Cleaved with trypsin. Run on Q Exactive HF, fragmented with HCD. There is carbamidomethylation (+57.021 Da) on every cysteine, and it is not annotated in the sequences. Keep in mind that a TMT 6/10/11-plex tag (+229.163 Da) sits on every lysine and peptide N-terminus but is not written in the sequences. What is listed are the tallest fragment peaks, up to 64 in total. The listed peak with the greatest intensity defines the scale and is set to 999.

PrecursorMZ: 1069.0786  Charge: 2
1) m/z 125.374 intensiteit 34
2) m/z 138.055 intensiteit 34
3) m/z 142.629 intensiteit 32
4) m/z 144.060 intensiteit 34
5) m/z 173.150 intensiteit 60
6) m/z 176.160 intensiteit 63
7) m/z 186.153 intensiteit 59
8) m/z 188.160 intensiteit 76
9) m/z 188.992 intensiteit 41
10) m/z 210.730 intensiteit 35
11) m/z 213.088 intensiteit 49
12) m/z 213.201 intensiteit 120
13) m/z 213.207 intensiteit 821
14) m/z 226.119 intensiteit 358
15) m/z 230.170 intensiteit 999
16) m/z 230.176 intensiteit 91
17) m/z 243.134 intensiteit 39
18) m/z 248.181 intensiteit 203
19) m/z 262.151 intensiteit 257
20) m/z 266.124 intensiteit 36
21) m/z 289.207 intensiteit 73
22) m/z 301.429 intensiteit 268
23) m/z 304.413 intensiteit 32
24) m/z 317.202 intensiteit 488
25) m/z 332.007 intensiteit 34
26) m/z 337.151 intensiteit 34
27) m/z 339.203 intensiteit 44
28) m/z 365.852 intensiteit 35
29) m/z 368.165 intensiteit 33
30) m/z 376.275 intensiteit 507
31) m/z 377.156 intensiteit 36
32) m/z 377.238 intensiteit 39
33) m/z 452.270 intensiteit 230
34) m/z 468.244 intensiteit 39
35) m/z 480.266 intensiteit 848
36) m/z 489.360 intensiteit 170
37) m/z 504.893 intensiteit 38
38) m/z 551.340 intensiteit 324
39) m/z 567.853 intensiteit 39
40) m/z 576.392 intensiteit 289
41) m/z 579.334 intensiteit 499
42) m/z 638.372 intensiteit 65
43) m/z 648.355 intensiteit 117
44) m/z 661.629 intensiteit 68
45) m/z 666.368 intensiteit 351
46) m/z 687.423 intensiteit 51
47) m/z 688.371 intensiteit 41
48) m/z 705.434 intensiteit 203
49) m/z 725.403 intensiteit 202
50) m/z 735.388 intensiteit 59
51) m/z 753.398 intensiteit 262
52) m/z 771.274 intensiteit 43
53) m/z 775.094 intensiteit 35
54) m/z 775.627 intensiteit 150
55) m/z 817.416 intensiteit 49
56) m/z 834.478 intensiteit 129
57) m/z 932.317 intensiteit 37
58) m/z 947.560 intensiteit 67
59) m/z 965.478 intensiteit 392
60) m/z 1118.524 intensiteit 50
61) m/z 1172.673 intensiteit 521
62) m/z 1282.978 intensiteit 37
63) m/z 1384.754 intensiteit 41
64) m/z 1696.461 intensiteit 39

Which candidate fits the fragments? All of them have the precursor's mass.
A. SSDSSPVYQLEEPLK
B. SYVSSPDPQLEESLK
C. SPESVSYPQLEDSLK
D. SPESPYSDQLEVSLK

B = SYVSSPDPQLEESLK.

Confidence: very strong, 99%
Fragment ions:
ion	m/z
y1	376.275
y2	489.360
y3	576.392
y4	705.434
y5	834.478
y6	947.560
y8	1172.673
y10	1384.754
b1	317.202
b2	480.266
b3	579.334
b4	666.368
b5	753.398
b7	965.478
y4-18	687.423
b4-18	648.355
b5-18	735.388
a1	289.207
a2	452.270
a3	551.340
a4	638.372
a5	725.403
internal-PD	213.088
internal-PQ	226.119
internal-LE	243.134
internal-PQL	339.203
internal-PQLE	468.244
tag ion	230.170